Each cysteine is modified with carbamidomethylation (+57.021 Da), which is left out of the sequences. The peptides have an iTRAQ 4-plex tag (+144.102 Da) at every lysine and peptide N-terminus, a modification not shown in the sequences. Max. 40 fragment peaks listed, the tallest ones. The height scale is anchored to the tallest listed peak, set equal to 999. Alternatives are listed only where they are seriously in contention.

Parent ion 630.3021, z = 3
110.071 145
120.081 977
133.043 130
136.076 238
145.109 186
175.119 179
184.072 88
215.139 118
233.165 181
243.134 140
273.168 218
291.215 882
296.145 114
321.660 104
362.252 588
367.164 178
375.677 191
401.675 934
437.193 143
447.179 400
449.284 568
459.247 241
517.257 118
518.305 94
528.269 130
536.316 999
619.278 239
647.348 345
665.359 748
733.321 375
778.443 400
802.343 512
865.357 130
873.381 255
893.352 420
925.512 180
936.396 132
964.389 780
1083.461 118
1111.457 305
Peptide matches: {"QWCNCAFLESSAK": "firm"}
Monoisotopic mass: 1887.8851 Da; Precursor error: -0.3 ppm; Bonds covered: 12 of 12; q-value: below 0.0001; Residues whose order the peaks leave open: none
Peaks accounted for: 291.215 is y1 +K, 362.252 is y2 +A, 449.284 is y3 +S, 536.316 is y4 +S, 665.359 is y5 +E, 778.443 is y6 +L, 925.512 is y7 +F, 273.168 is b1 +Q, 459.247 is b2 +W, 619.278 is b3 +C, 733.321 is b4 +N, 893.352 is b5 +C, 964.389 is b6 +A, 1111.457 is b7 +F, 518.305 is y4-H2O, 647.348 is y5-H2O, 865.357 is a5, 936.396 is a6, 1083.461 is a7, 215.139 is int LE-CO, 243.134 is int LE, 120.081 is immonium F, 133.043 is immonium C(cam), 145.109 is intact tag

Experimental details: The material is from Mus musculus. Recorded for this sample: material: sperm; itraq mix: Cmtm4 knockout and wild type. Proteins were digested with trypsin. Recorded on Q Exactive.